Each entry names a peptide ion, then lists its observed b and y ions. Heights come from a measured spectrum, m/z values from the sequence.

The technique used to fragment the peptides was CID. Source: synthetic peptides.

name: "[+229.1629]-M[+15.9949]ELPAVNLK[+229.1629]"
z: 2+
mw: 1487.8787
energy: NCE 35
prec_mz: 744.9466
mass: [376.276,506.248,603.403,619.332,870.561,983.645]
intensity: [167,333,167,500,1000,333]
ann: ["y1","b2","y3","b3","y6","y7"]

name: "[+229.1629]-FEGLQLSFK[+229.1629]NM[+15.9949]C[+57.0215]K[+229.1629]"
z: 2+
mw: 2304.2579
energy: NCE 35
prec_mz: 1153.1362
mass: [376.276,377.239,506.281,536.306,563.303,651.359,676.387,683.342,694.875,754.948,797.385,804.445,815.446,871.989,885.487,900.499,917.529,965.502,1004.561,1301.711,1388.743,1501.827,1508.888,1622.931,1629.886,1769.966,1799.991,1929.034,1929.997]
intensity: [280,100,740,30,180,40,230,60,40,10,290,680,70,140,80,680,1000,510,400,210,700,430,690,190,100,140,460,130,190]
ann: ["y1","b1","b2","y2","b3","y6^2","b4","y3","y7^2","b9^2","y4","b5","y9^2","y10^2","b11^2","y11^2","b6","b12^2","b7","y6","y7","y8","b9","b10","y9","b11","y11","y12","b12"]

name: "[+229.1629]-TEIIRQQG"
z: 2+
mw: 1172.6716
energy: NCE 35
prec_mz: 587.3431
mass: [204.098,301.174,331.218,332.156,357.716,422.238,460.260,485.798,488.258,549.827,573.345,601.342,686.429,714.426,842.530,843.468,970.588]
intensity: [20,20,180,60,10,670,750,380,290,510,870,220,1000,720,220,520,20]
ann: ["y2","y5^2","b1","y3","y6^2","y7^2","b2","b6^2","y4","b7^2","b3","y5","b4","y6","b5","y7","b6"]

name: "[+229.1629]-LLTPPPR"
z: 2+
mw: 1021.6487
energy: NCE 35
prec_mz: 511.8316
mass: [175.119,272.172,343.254,369.224,456.338,466.277,557.386,567.325,654.439,680.409,751.492,848.544]
intensity: [100,40,500,30,490,630,1000,320,30,570,20,40]
ann: ["y1","y2","b1","y3","b2","y4","b3","y5","b4","y6","b5","b6"]

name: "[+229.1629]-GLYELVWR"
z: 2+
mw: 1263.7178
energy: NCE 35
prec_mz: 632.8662
mass: [287.192,361.198,400.276,433.232,460.267,489.774,563.339,573.351,692.382,702.393,805.466,865.457,904.534,978.541,1090.613]
intensity: [130,70,160,10,60,350,180,700,790,90,680,230,1000,80,190]
ann: ["b1","y2","b2","y6^2","y3","y7^2","b3","y4","b4","y5","b5","y6","b6","y7","b7"]

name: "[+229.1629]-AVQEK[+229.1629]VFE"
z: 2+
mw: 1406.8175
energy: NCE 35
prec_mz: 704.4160
mass: [295.129,301.207,400.276,507.821,528.334,557.355,630.889,657.377,751.455,880.498,1008.556,1014.635,1107.625,1113.703]
intensity: [10,190,180,730,150,930,1000,280,280,160,260,30,290,20]
ann: ["y2","b1","b2","b5^2","b3","b6^2","b7^2","b4","y4","y5","y6","b5","y7","b6"]

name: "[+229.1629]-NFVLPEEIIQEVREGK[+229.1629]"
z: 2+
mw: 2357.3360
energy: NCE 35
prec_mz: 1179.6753
mass: [344.213,376.276,433.297,491.282,562.340,590.350,594.351,650.893,703.434,718.441,817.509,828.462,929.529,946.552,992.041,1008.072,1058.572,1074.610,1187.695,1284.740,1300.779,1429.821,1541.841,1640.910,1655.917,1769.001,1797.011,1868.069,1926.053]
intensity: [100,110,100,800,410,1000,120,50,870,170,370,480,230,330,160,60,50,260,90,80,350,100,170,80,680,130,50,30,70]
ann: ["b1","y1","y2","b2","y3","b3","y8^2","y9^2","b4","y4","y5","y12^2","b6","y6","b15^2","y15^2","b7","y7","y8","b9","y9","y10","b11","b12","y12","y13","b13","y14","b14"]

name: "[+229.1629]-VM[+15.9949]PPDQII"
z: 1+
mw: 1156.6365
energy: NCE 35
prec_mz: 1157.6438
mass: [329.239,476.274,573.327,585.324,682.377,785.406,829.412,913.465,1026.549]
intensity: [10,200,10,60,700,1000,250,230,780]
ann: ["b1","b2","b3","y5","y6","b5","y7","b6","b7"]

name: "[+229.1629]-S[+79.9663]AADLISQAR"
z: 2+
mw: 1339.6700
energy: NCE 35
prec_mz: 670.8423
mass: [246.156,344.211,374.215,397.169,401.725,461.247,468.206,472.762,539.243,574.331,654.270,687.415,767.354,802.442,873.479,880.438,944.516,967.470,1095.528,1166.566]
intensity: [20,30,40,140,20,250,30,20,130,250,490,1000,180,170,160,230,390,30,20,70]
ann: ["y2","y6^2","y3","b1","y7^2","y4","b2","y9^2","b3","y5","b4","y6","b5","y7","y8","b6","y9","b7","b8","b9"]

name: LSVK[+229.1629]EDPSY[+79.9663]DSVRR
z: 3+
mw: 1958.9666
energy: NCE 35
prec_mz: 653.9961
mass: [259.164,316.677,331.220,393.750,430.288,438.192,451.263,481.708,499.790,517.320,530.235,543.306,587.748,632.347,786.492,815.384,830.898,875.377,880.432,893.435,901.519,962.409,1059.462]
intensity: [30,20,10,10,10,10,20,110,20,40,1000,30,150,180,60,20,20,30,20,70,440,40,90]
ann: ["y4^2","y5^2","y2","b5^2","y3","y6^2","b6^2","y7^2","b7^2","y4","y8^2","b8^2","y9^2","y5","b5","b12^2","y11^2","y6","y12^2","b13^2","b6","y7","y8"]

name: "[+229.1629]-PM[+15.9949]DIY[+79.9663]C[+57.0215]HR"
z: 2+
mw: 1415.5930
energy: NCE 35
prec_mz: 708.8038
mass: [312.178,327.223,358.123,472.209,474.258,545.696,589.285,621.748,702.369,715.238,828.322,943.349,945.399,1090.385,1105.430,1242.489]
intensity: [40,10,20,50,80,20,780,80,50,50,1000,100,40,20,50,260]
ann: ["y2","b1","y4^2","y3","b2","y7^2","b3","b7^2","b4","y4","y5","y6","b5","y7","b6","b7"]

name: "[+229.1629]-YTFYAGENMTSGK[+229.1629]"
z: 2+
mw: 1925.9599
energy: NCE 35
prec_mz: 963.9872
mass: [376.276,393.234,433.297,494.281,520.329,621.377,641.350,752.417,804.413,866.460,875.450,932.472,995.503,1052.524,1061.514,1123.562,1175.557,1286.625,1306.598,1407.645,1433.693,1494.677,1534.741,1551.699]
intensity: [90,300,170,340,280,320,550,220,840,560,660,280,150,1000,420,870,230,600,180,140,320,60,420,50]
ann: ["y1","b1","y2","b2","y3","y4","b3","y5","b4","y6","b5","b6","y7","y8","b7","y9","b8","y10","b9","b10","y11","b11","y12","b12"]